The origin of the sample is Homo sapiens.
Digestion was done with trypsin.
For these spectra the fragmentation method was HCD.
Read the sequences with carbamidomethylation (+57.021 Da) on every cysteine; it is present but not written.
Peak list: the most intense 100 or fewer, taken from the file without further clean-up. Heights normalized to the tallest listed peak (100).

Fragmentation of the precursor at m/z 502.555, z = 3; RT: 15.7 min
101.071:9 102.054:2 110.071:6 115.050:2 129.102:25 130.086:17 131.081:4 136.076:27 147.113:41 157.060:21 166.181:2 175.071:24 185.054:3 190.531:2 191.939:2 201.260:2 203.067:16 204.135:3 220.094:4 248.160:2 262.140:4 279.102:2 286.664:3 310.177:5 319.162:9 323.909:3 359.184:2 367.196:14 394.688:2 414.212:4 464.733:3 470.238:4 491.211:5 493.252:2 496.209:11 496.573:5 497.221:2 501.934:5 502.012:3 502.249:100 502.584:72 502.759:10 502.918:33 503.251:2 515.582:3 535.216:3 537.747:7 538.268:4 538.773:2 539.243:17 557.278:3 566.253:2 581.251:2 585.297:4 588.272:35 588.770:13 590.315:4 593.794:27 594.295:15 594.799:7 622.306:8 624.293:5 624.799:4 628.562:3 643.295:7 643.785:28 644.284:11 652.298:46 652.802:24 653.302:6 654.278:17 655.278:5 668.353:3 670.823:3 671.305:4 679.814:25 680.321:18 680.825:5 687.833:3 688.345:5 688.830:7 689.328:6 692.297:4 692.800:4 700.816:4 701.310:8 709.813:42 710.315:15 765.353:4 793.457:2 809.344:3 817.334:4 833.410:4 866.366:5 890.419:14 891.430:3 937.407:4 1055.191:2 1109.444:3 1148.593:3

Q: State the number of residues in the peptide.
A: Length: 13 residues.

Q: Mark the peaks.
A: 147.113 = y(1); 310.177 = y(2); 367.196 = y(3); 539.243 = y(5); 654.278 = y(6); 817.334 = y(7); 537.747 = y(9)++; 652.298 = y(11)++; 709.813 = y(12)++; 203.067 = b(2); 588.272 = b(5); 129.102 = y(1)-H2O; 130.086 = y(1)-NH3; 643.295 = y(11)-H2O++; 643.785 = y(11)-NH3++; 700.816 = y(12)-H2O++; 701.310 = y(12)-NH3++; 185.054 = b(2)-H2O; 671.305 = b(6)-H2O; 175.071 = a(2); 101.071 = Imm-Q; 136.076 = Imm-Y; 644.284 = y(11)-NH3++ M+1; 652.802 = y(11)++ M+1; 653.302 = y(11)++ M+2; 655.278 = y(6) M+1; 710.315 = y(12)++ M+1

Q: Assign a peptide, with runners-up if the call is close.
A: SN(deam)QTRTYDGDGYK
Chance of being right: 99%

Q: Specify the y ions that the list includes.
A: y1, y2, y3, y5, y6, y7, y9, y11 and y12.

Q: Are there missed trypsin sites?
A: The missed-cleavage count is 1, with no cut after R5.

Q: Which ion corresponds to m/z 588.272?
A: Ion: b(5). m/z: 588.272. Corresponds to the first 5 residues (SNQTR), charge 1+.